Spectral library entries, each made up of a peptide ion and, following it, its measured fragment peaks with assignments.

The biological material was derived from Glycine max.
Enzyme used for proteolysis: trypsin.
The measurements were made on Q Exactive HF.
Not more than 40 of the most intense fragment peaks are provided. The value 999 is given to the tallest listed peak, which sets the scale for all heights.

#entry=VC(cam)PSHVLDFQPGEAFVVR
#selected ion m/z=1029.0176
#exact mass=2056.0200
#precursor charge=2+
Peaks
[175.119, 243] = y(1)
[209.140, 71] = int. HV-CO
[215.139, 73]
[232.112, 51] = a(2)
[237.134, 114] = int. HV
[260.106, 305] = b(2)
[279.138, 177]
[294.156, 64]
[304.141, 193] = int. PSH-H2O
[322.150, 246] = int. PSH
[352.160, 59]
[421.219, 283] = int. PSHV
[534.306, 106] = int. PSHVL
[553.252, 223] = a(5)
[563.241, 120] = b(5)-H2O
[581.251, 302] = b(5)
[591.361, 193] = y(5)
[596.797, 51]
[649.335, 154]
[652.320, 65] = a(6)
[680.318, 245] = b(6)
[793.394, 52] = b(7)
[807.423, 69] = y(14)^2
[807.924, 117] = y(14)^2 iso1
[874.477, 898] = y(8)
[899.975, 228]
[908.425, 63] = b(8)
[924.447, 120]
[979.480, 66] = y(17)^2
[1002.545, 255] = y(9)
[1003.528, 66]
[1149.605, 630] = y(10)
[1183.559, 146] = b(10)
[1264.634, 360] = y(11)
[1377.714, 999] = y(12)
[1476.786, 462] = y(13)
[1613.860, 139] = y(14)
[1667.759, 61] = b(15)-NH3
[1700.825, 53]
[1797.906, 157] = y(16)
ID confidence: 99%

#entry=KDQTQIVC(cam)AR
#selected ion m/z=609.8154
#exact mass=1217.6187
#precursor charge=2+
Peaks
[85.085, 60]
[86.097, 229] = L/I immonium
[101.108, 206] = a(1)
[110.072, 66]
[120.081, 77]
[129.102, 999]
[130.087, 65]
[136.076, 64]
[147.113, 250]
[149.045, 73]
[167.055, 72]
[175.118, 364] = y(1)
[209.090, 58]
[225.043, 98]
[226.042, 140]
[226.118, 265] = b(2)-H2O
[227.040, 80]
[227.102, 88] = b(2)-NH3
[239.095, 268]
[244.129, 190] = b(2)
[246.156, 78] = y(2)
[260.198, 173]
[279.096, 343]
[299.059, 64]
[350.134, 389]
[354.174, 89] = b(3)-H2O
[355.159, 70] = b(3)-NH3
[406.185, 198] = y(3)
[505.254, 385] = y(4)
[600.809, 73] = p-H2O^2
[601.306, 78] = b(5)
[618.336, 381] = y(5)
[746.402, 337] = y(6)
[747.395, 79]
[847.443, 491] = y(7)
[958.461, 207] = y(8)-NH3
[959.479, 89]
[975.510, 373] = y(8)
[976.493, 165]
[1090.531, 469] = y(9)
ID confidence: 99%

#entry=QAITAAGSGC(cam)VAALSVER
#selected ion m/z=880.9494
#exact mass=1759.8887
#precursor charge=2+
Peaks
[136.075, 123]
[154.097, 154]
[155.081, 217] = int. TA-H2O
[157.133, 146]
[172.107, 395] = a(2)
[173.091, 105] = int. TA
[175.118, 376] = y(1)
[182.092, 398] = b(2)-H2O
[197.127, 124] = int. IT-H2O
[200.102, 843] = b(2)
[215.139, 100] = int. IT
[226.119, 119]
[268.165, 219]
[295.174, 115] = b(3)-H2O
[296.160, 160] = b(3)-NH3
[303.177, 114]
[313.187, 562] = b(3)
[354.179, 154]
[379.196, 332]
[397.206, 208] = b(4)-NH3
[443.225, 136]
[450.237, 162]
[467.265, 136] = b(5)-H2O
[468.245, 152] = b(5)-NH3
[490.263, 208] = y(4)
[745.419, 411] = y(7)
[1061.525, 400] = y(10)
[1147.458, 172]
[1148.575, 462] = y(11)
[1205.605, 982] = y(12)
[1207.583, 177]
[1276.624, 999] = y(13)
[1347.664, 556] = y(14)
[1448.721, 727] = y(15)
[1449.701, 425]
[1450.723, 383]
ID confidence: 99%

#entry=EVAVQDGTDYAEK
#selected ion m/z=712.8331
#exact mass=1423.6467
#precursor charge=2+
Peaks
[101.072, 70] = Q immonium
[102.055, 74] = a(1)
[129.102, 293] = y(1)-H2O
[143.118, 355] = int. VA-CO
[147.113, 98] = y(1)
[169.134, 93]
[171.113, 119] = int. VA
[175.119, 231]
[183.113, 235]
[186.088, 99]
[201.123, 999] = a(2)
[211.108, 70] = b(2)-H2O
[229.119, 460] = b(2)
[254.149, 95]
[276.155, 103] = y(2)
[282.144, 249] = b(3)-H2O
[300.157, 499] = b(3)
[311.171, 102]
[343.158, 85] = int. VQD
[347.193, 134] = y(3)
[353.218, 124]
[443.138, 88]
[449.647, 71]
[510.253, 93] = y(4)
[542.205, 86]
[543.320, 106]
[768.473, 445]
[783.340, 234] = y(7)
[784.355, 92]
[791.341, 80]
[865.476, 92]
[898.368, 279] = y(8)
[1009.403, 374] = y(9)-NH3
[1026.423, 114] = y(9)
[1078.642, 93]
[1125.473, 112]
[1196.544, 85] = y(11)
ID confidence: 99%

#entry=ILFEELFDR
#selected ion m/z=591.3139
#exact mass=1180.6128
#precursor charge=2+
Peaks
[84.045, 94] = E-H2O immonium
[84.081, 127]
[86.097, 999] = L/I immonium
[87.056, 21]
[101.071, 50]
[102.055, 42] = E immonium
[110.072, 65]
[120.081, 437] = F immonium
[129.102, 128]
[130.065, 76]
[130.086, 52]
[136.076, 87]
[143.118, 38]
[147.113, 68]
[155.081, 47]
[159.091, 106]
[169.098, 17]
[173.129, 50]
[175.119, 117] = y(1)
[183.149, 18]
[185.165, 36]
[197.128, 41]
[199.181, 219] = a(2)
[201.123, 42]
[227.175, 88] = b(2)
[233.165, 42] = int. LF-CO
[249.123, 42] = int. FE-CO
[261.158, 17] = int. LF
[277.118, 39] = int. FE
[305.181, 31]
[333.192, 16]
[430.244, 60]
[501.290, 31]
[550.299, 17] = y(4)
[572.359, 16]
[661.339, 16]
[679.339, 54] = y(5)
[808.378, 59] = y(6)
[955.449, 159] = y(7)
[1068.539, 21] = y(8)
ID confidence: 99%